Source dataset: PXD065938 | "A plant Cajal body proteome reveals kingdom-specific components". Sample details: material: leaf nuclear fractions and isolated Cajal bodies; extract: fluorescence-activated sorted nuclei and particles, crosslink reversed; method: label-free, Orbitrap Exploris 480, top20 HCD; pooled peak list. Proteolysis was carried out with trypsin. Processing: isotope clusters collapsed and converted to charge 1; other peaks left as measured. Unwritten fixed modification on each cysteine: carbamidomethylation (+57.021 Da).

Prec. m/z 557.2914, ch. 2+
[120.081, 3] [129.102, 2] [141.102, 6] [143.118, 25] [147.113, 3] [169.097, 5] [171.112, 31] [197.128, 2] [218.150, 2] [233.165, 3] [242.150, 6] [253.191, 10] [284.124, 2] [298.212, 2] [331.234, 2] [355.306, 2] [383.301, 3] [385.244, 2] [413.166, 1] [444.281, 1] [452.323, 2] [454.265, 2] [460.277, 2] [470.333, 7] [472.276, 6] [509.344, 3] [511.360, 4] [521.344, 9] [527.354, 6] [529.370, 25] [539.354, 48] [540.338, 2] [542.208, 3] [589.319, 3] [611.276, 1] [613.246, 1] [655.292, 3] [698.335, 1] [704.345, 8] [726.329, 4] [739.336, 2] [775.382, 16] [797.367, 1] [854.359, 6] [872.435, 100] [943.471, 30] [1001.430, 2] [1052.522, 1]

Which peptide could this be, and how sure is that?
- AVAPADEELAK, high

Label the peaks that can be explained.
y1-H2O+ = 129.102, int. AP-CO = 141.102, a2+ = 143.118, y1+ = 147.113, int. AP = 169.097, b2+ = 171.112, y2+ = 218.150, b3+ = 242.150, int. PAD = 284.124, y3+ = 331.234, int. PADE = 413.166, y4+ = 460.277, int. PADEE = 542.208, y5+ = 589.319, int. PADEEL = 655.292, y6+ = 704.345, y7+ = 775.382, y8+ = 872.435, y9+ = 943.471

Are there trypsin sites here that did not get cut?
None present.

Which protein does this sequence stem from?
Chlorophyll a-b binding protein, chloroplastic (LOC104230300, A0A1U7WVM1, Nicotiana sylvestris), residues 56 to 66.